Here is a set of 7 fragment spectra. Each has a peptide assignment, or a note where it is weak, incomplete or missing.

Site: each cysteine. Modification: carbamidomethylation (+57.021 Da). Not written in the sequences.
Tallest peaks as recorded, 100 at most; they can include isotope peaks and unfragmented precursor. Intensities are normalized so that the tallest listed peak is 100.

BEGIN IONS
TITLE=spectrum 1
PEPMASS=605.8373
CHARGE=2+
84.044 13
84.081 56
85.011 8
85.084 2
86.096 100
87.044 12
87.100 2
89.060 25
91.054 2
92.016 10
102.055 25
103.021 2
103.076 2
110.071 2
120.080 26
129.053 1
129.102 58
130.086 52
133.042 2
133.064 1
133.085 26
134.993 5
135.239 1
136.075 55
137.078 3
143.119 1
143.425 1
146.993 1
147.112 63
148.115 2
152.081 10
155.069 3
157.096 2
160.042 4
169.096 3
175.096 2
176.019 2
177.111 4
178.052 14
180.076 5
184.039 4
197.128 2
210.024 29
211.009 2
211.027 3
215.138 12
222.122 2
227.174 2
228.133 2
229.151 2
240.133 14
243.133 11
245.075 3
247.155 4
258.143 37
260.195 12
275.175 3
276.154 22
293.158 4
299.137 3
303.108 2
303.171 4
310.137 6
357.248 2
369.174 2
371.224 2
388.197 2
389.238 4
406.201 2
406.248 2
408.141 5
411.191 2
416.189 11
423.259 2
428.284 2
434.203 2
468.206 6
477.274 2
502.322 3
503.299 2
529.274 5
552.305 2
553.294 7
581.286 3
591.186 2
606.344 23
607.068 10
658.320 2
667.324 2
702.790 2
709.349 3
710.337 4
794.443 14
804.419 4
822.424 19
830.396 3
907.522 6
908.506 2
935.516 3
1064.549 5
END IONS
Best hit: KEETAKLIEK with a sodium ion in place of a proton (+21.982 Da); the site is not settled
ID confidence: 0.90
Not ruled out: none
Fragment assignments: Imm-E-H2O (84.044); Imm-K-NH3 (84.081); Imm-K-NH3 M+1 (85.084); Imm-L/I (86.096); Imm-L/I M+1 (87.100); Imm-E (102.055); y1-H2O (129.102); y1-NH3 (130.086); y1 (147.112); y1 M+1 (148.115); b2-H2O (240.133); b2 (258.143); y2 (276.154); y3-H2O (371.224); y3 (389.238); y8++ (477.274); y4 (502.322); b6 (709.349); b7-H2O (804.419); b7 (822.424); a8 (907.522); b8 (935.516); b9 (1064.549)

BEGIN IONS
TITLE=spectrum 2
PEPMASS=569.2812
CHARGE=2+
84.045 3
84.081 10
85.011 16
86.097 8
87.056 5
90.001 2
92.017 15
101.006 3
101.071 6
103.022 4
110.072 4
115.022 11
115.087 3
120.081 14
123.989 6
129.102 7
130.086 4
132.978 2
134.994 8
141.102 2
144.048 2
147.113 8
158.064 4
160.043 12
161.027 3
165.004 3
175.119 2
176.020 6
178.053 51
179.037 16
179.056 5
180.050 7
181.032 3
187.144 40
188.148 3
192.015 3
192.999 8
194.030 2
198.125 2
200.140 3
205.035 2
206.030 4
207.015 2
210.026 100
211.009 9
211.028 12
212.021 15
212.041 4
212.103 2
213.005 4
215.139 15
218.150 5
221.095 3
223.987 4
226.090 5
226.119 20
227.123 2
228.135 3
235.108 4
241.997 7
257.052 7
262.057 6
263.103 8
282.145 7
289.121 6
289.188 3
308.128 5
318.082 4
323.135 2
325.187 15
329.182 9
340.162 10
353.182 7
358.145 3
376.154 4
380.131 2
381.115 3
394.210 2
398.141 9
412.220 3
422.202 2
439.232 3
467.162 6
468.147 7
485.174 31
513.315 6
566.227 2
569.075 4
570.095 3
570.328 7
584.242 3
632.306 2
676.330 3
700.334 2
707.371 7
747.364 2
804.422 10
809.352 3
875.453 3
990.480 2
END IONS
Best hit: FDAPPEAVAAK plus a sodium ion in place of a proton (+21.982 Da), site not determined
ID confidence: 0.40
Not ruled out: none
Fragment assignments: Imm-K-NH3 (84.081); Imm-F (120.081); y1-H2O (129.102); y1-NH3 (130.086); y1 (147.113); y2-H2O (200.140); y2 (218.150); a2 (235.108); b2 (263.103); y3 (289.188); y7 (707.371); y8 (804.422); y9 (875.453); y10 (990.480)

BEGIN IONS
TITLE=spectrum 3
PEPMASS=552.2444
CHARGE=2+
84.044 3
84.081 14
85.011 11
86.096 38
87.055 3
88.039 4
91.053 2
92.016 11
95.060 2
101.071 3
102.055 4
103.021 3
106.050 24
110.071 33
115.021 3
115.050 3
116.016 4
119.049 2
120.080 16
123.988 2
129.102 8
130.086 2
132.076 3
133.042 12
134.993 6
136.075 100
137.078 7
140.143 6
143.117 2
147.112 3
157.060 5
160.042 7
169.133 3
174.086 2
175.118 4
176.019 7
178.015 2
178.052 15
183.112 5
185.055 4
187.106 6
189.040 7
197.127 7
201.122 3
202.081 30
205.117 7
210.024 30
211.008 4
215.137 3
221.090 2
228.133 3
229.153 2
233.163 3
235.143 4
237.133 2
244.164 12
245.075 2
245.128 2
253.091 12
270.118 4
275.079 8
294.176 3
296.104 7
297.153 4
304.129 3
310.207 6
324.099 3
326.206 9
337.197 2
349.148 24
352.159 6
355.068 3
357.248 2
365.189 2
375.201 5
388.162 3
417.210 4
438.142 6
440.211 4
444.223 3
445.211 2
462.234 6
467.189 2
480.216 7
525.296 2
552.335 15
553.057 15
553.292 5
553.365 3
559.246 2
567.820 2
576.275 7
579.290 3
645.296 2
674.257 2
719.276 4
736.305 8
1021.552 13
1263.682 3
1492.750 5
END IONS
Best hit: SNFLNCYVS
ID confidence: 0.99
Not ruled out: none
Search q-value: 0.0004 | Stretches of unproven order: S1-N2
Fragment assignments: Imm-L/I (86.096); Imm-N (87.055); y1-H2O (88.039); y1 (106.050); Imm-F (120.080); Imm-C(cam) (133.042); Imm-Y (136.075); Imm-Y M+1 (137.078); a2 (174.086); b2-NH3 (185.055); y2-H2O (187.106); b2 (202.081); y2 (205.117); int. LN (228.133); int. NC (275.079); int. CY-CO (296.104); int. CY (324.099); b3 (349.148); int. NFL (375.201); int. LNC (388.162); int. NCY (438.142); b4-H2O (444.223); b4-NH3 (445.211); b4 (462.234); b5-NH3 (559.246); b5 (576.275); b6-NH3 (719.276); b6 (736.305)

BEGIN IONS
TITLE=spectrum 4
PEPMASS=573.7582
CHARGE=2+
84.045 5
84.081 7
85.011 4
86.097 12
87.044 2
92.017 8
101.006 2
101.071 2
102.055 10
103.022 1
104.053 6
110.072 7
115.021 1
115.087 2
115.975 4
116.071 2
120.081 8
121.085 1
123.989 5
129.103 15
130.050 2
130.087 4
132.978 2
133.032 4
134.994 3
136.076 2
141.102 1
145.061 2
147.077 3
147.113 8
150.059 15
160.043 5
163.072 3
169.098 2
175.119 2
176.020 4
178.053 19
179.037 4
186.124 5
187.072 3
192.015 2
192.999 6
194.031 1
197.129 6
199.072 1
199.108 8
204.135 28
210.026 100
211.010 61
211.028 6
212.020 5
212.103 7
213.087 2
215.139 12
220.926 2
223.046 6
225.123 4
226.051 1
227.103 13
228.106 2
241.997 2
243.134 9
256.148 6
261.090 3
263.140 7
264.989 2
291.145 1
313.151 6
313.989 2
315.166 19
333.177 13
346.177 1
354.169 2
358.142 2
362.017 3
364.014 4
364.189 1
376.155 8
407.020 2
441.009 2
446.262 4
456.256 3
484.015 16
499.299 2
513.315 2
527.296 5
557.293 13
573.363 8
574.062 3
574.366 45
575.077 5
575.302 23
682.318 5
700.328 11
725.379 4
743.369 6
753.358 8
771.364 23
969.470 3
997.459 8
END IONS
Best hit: EDLRGEAPEM
ID confidence: 0.35
Not ruled out: none
Fragment assignments: Imm-E-H2O (84.045); Imm-L/I (86.097); a1 (102.055); Imm-M (104.053); y1 (150.059); y2-H2O (261.090); y3-H2O (358.142); y3 (376.155); b6-H2O (682.318); b6 (700.328); a7 (743.369); b7-H2O (753.358); b7 (771.364); a9 (969.470); b9 (997.459)

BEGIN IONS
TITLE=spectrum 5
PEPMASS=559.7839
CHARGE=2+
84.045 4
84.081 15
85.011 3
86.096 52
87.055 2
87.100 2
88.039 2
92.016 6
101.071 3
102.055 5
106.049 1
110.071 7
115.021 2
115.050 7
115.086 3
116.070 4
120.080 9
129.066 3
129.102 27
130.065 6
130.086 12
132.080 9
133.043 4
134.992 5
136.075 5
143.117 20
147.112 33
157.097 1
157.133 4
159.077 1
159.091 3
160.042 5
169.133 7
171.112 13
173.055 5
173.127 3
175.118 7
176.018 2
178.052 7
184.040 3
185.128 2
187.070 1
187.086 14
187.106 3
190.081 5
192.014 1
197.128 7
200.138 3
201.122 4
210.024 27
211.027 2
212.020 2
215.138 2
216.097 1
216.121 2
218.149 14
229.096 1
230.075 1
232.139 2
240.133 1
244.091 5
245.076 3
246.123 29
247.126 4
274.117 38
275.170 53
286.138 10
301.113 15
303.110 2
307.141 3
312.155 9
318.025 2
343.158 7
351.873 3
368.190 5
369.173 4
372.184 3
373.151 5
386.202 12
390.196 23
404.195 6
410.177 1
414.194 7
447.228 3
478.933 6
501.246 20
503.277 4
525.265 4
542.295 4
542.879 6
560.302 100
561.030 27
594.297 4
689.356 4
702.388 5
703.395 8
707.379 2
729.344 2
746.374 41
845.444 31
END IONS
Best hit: SWVGELTNGR
ID confidence: 0.99
Not ruled out: none
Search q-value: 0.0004 | Stretches of unproven order: S1-W2, E5-L6, T7-N8
Fragment assignments: Imm-E-H2O (84.045); Imm-L/I (86.096); Imm-N (87.055); Imm-L/I M+1 (87.100); Imm-E (102.055); Imm-W (159.091); y1 (175.118); y2 (232.139); a2 (246.123); a2 M+1 (247.126); b2 (274.117); int. VGE (286.138); int. LTNG (386.202); y4 (447.228); y6 (689.356); y7-NH3 (729.344); y7 (746.374); y8 (845.444)

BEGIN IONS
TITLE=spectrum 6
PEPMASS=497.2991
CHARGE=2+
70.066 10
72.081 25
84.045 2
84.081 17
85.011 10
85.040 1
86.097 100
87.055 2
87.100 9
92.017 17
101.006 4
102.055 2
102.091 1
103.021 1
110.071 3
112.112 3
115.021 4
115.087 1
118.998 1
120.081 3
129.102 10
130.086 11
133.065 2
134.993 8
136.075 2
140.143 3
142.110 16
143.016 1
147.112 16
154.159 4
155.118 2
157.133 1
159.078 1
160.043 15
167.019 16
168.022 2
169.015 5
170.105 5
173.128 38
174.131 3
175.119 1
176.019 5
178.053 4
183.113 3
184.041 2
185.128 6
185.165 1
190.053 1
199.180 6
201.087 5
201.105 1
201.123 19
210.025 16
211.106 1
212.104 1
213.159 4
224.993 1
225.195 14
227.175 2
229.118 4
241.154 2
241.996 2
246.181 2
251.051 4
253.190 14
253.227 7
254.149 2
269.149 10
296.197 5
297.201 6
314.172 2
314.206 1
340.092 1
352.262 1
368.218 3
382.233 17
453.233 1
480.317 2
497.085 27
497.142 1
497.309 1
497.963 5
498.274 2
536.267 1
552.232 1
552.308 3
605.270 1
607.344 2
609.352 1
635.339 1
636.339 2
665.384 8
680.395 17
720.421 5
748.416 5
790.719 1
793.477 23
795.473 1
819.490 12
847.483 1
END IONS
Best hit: SLIAEVLVK with a sodium ion in place of a proton (+21.982 Da) (unlocalised)
ID confidence: 0.90
Not ruled out: none
Fragment assignments: Imm-V (72.081); Imm-K-NH3 (84.081); Imm-L/I (86.097); Imm-L/I M+1 (87.100); y1-H2O (129.102); y1-NH3 (130.086); y1 (147.112); int. IA-CO (157.133); a2 (173.128); a2 M+1 (174.131); b2-H2O (183.113); int. IA (185.128); int. VL-CO (185.165); int. LI-CO (199.180); b2 (201.123); int. VL (213.159); int. LI (227.175); y2 (246.181); b3-H2O (296.197); b3 (314.206); b5 (536.267); a6 (607.344); y5 (609.352); b6 (635.339); y6 (680.395); a7 (720.421); b7 (748.416); y7 (793.477); a8 (819.490); b8 (847.483)

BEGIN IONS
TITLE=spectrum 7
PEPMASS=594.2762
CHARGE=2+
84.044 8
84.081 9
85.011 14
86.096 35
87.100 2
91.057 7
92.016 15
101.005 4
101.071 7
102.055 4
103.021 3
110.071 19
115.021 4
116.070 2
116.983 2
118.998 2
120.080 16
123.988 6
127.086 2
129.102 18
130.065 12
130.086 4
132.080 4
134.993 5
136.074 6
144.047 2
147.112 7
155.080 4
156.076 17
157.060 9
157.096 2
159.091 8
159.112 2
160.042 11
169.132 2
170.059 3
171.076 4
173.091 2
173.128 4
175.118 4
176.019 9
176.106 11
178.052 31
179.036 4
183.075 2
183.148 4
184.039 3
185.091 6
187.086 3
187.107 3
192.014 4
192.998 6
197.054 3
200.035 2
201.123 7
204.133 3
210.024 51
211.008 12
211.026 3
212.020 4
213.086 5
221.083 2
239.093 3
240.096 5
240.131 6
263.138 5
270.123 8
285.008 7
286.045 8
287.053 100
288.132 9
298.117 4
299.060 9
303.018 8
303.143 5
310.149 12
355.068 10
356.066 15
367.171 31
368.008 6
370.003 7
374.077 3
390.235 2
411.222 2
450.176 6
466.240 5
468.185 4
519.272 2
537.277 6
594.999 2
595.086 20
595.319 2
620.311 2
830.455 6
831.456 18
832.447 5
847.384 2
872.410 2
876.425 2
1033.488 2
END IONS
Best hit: EWSTFAVGPGH
ID confidence: 0.80
Not ruled out: none
Fragment assignments: Imm-E-H2O (84.044); a1 (102.055); Imm-H (110.071); Imm-F (120.080); y1 (156.076); Imm-W (159.091); a2 (288.132); b2-H2O (298.117); y3 (310.149); y4 (367.171); y5 (466.240); y6 (537.277); y9 (872.410)

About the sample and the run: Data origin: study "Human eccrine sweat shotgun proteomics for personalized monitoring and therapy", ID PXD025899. The sample derives from Homo sapiens. Proteins were cut into peptides with trypsin. Run on Q Exactive Plus. Fragment peaks have been charge-reduced to 1+ wherever their charge could be determined.